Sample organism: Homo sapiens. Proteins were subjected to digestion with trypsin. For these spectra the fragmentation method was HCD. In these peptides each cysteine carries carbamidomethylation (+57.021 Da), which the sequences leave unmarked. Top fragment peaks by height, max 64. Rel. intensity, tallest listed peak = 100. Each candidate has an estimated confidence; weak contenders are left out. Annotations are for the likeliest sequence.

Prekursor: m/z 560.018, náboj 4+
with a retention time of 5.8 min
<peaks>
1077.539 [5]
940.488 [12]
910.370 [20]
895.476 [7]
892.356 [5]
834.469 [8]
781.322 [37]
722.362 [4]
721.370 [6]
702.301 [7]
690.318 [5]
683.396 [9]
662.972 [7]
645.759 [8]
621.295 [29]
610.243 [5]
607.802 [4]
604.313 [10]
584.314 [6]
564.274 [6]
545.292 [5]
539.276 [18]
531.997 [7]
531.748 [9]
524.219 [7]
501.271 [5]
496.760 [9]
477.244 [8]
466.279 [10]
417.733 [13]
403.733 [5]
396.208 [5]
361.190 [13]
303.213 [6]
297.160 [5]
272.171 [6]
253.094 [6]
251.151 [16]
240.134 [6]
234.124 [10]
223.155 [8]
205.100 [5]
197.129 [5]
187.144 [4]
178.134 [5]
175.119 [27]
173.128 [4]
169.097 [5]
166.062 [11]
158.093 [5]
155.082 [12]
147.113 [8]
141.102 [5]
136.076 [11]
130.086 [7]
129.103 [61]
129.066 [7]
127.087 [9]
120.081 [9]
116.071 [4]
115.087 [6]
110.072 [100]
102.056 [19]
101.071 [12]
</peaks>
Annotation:
- 101.071: imm. Q
- 102.056: imm. E
- 110.072: imm. H
- 129.066: int(AG)
- 158.093: y1-NH3
- 175.119: y1
- 223.155: a2
- 251.151: b2
- 253.094: int(HD)
- 417.733: b7++
- 477.244: y4
- 524.219: y9++
- 531.748: y19++++
- 531.997: y19++++ M+1
- 564.274: y5
- 610.243: y11++
- 621.295: y6
- 645.759: y12++
- 662.972: y18+++
- 702.301: y13++
- 781.322: y7
- 834.469: b7
- 892.356: y8-H2O
- 910.370: y8
Putative IDs:
- LHDRLAQLAGDHECGSSSQR, probability 99%
Chemical formula: C89H145N33O33S
Calculated mass: 2236.0403 Da
Intensity explained: 52%
Bonds covered: 12 of 19
Neutral mass: 2236.043 Da